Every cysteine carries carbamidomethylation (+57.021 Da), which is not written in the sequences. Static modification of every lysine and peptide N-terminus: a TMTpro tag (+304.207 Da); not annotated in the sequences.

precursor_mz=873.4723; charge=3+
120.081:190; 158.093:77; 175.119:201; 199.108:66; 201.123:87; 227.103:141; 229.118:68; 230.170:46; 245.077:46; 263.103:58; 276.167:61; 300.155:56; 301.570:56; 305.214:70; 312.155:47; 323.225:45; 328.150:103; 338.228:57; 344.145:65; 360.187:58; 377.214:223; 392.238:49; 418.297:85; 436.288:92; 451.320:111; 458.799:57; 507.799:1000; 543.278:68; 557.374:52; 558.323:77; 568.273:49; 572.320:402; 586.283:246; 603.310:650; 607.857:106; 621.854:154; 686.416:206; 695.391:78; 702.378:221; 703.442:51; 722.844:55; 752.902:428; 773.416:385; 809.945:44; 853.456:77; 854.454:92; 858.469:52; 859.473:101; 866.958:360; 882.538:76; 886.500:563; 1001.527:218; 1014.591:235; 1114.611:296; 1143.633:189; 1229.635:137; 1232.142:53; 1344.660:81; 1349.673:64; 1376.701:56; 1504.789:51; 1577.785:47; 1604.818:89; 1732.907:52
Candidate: LREPVDEVFDLDLAVPETTR
P(correct): 99%
Alternative assignments: -
Modified residues: only the fixed ones; Chemical formula: C110[13C]7H189N27[15N]2O38; Precursor mass error: +1.0 ppm; Intensity explained: 85%; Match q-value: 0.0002; Source protein: Sterile alpha motif domain-containing protein 14 (Samd14, Q5BJU3); Protein positions: 6-25; Organism: Rattus norvegicus; Neutral mass: 2617.395 Da; Order not shown by the fragments: R2-E3, P4-D6, P16-E17
Ions assigned:
175.119  y1 +R
276.167  y2 +T
377.214  y3 +T
603.310  y5 +PE
702.378  y6 +V
773.416  y7 +A
886.500  y8 +L
1001.527  y9 +D
1114.611  y10 +L
1229.635  y11 +D
1376.701  y12 +F
1604.818  y14 +EV
418.297  b1 +L
703.442  b3 +RE
1014.591  b6 +PVD
507.799  b6++
1143.633  b7 +E
572.320  b7++
621.854  b8++ +V
695.391  b9++ +F
1504.789  b10 +D
752.902  b10++
1732.907  b12 +LD
866.958  b12++
158.093  y1-NH3
360.187  y3-NH3
586.283  y5-NH3
557.374  b2-NH3
686.416  b3-NH3
392.238  b4-NH3++
882.538  b5-NH3
199.108  int EP-CO
201.123  int EV-CO
227.103  int EP
229.118  int EV
245.077  int DE
263.103  int FD
300.155  int DLA
312.155  int PVD
328.150  int PET
344.145  int VDE
120.081  imm. F
305.214  whole tag

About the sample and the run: This one is from Rattus norvegicus. The sample: material: whole brain. Proteolytic enzyme: trypsin. Measured on Orbitrap Fusion (HCD).